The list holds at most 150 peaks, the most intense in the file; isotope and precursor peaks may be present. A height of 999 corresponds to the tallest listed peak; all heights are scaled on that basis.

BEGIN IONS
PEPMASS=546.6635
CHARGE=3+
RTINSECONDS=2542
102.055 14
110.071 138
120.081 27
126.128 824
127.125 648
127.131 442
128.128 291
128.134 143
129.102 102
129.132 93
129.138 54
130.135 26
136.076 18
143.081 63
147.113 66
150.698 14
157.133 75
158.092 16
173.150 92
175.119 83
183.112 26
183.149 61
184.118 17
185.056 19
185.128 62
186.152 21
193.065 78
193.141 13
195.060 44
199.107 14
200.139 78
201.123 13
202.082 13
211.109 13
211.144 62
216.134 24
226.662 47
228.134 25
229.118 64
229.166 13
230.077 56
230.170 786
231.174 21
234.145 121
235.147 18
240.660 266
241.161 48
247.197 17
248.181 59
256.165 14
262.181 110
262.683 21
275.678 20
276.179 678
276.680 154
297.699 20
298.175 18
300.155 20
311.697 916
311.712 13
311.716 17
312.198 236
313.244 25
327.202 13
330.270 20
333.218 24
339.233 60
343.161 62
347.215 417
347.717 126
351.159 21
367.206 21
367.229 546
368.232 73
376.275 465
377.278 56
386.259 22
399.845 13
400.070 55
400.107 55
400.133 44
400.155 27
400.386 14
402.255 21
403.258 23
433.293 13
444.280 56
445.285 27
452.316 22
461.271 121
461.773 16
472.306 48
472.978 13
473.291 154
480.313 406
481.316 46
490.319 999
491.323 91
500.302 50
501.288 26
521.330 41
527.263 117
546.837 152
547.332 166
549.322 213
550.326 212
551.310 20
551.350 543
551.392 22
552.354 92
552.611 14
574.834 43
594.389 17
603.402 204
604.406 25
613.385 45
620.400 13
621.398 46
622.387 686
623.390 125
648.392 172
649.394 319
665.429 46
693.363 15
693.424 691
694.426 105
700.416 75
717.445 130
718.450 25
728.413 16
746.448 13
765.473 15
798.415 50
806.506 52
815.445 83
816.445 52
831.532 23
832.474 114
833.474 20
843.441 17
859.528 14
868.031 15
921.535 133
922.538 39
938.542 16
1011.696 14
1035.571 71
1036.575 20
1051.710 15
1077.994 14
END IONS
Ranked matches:
1. (tmt)-HLAAALDNLNK(tmt) (confidence 0.99)
Calculated mass: 1636.9666 Da
Matched intensity: 78%
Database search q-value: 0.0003
Neutral mass: 1636.969 Da
Order not shown by the fragments: none
Identified fragments: 110.071 is immonium H, 126.128 is reporter, 127.125 is reporter, 127.131 is reporter, 128.128 is reporter, 128.134 is reporter, 129.132 is reporter, 129.138 is reporter, 130.135 is reporter, 143.081 is AA internal, 157.133 is LA-CO internal, 185.128 is LA internal, 200.139 is NL-CO internal, 201.123 is LD-CO internal, 202.082 is DN-CO internal, 228.134 is NL internal, 229.118 is LD internal, 230.077 is DN internal, 230.170 is cleaved tag, 231.174 is cleaved tag 13C, 240.660 is b2 2+, 241.161 is b2 2+ 13C, 256.165 is LAA internal, 276.179 is b3 2+, 276.680 is b3 2+ 13C, 300.155 is ALD internal, 311.697 is b4 2+, 312.198 is b4 2+ 13C, 327.202 is LAAA internal, 339.233 is a1, 343.161 is LDN internal, 347.215 is b5 2+, 347.717 is b5 2+ 13C, 367.229 is b1, 368.232 is b1 13C, 376.275 is y1, 377.278 is y1 13C, 452.316 is a2, 461.271 is b7 2+, 461.773 is b7 2+ 13C, 472.306 is y2-H2O, 473.291 is y2-NH3, 480.313 is b2, 481.316 is b2 13C, 490.319 is y2, 491.323 is y2 13C, 551.350 is b3, 552.354 is b3 13C, 574.834 is b9 2+, 594.389 is a4, 603.402 is y3, 604.406 is y3 13C, 622.387 is b4, 623.390 is b4 13C, 665.429 is a5, 693.424 is b5, 694.426 is b5 13C, 700.416 is y4-NH3, 717.445 is y4, 718.450 is y4 13C, 806.506 is b6, 815.445 is y5-NH3, 816.445 is y5-NH3 13C, 832.474 is y5, 833.474 is y5 13C, 921.535 is b7, 922.538 is b7 13C, 1035.571 is b8, 1036.575 is b8 13C

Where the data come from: Material from Rattus norvegicus was analysed. Enzyme used for proteolysis: trypsin. The instrument in this experiment was Q Exactive; ions were fragmented by HCD.